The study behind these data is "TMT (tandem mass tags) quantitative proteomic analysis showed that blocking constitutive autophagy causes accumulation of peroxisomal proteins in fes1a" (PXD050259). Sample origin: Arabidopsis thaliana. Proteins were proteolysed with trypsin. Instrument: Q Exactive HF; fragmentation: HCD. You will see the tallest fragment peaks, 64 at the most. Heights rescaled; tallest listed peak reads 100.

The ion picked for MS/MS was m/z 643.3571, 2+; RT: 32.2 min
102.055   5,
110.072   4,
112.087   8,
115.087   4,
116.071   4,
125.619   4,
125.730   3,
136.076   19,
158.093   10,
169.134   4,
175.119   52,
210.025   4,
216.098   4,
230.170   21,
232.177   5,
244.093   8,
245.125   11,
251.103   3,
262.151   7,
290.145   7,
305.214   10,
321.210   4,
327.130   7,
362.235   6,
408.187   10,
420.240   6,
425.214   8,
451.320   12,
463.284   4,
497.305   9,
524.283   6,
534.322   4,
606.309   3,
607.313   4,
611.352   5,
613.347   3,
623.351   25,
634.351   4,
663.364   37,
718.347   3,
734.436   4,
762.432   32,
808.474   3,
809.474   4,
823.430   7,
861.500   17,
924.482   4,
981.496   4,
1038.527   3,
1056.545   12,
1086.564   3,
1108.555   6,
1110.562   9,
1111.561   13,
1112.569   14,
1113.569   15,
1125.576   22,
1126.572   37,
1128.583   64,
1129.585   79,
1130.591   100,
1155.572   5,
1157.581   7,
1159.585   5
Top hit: [TMTpro]-GTAEVVYSR (confident, 99%)
Modified residues: a TMTpro tag on the N-terminus; Mass error: -0.2 ppm; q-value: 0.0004
Labelled peaks: 102.06 -> Imm-E; 112.09 -> Imm-R-NH3; 136.08 -> Imm-Y; 158.09 -> y1-NH3; 175.12 -> y1; 245.13 -> y2-NH3; 262.15 -> y2; 305.21 -> whole tag; 362.24 -> b1; 408.19 -> y3-NH3; 425.21 -> y3; 463.28 -> b2; 524.28 -> y4; 534.32 -> b3; 623.35 -> y5; 634.35 -> prec-H2O^2; 663.36 -> b4; 734.44 -> a5; 762.43 -> b5; 823.43 -> y7; 861.50 -> b6; 924.48 -> y8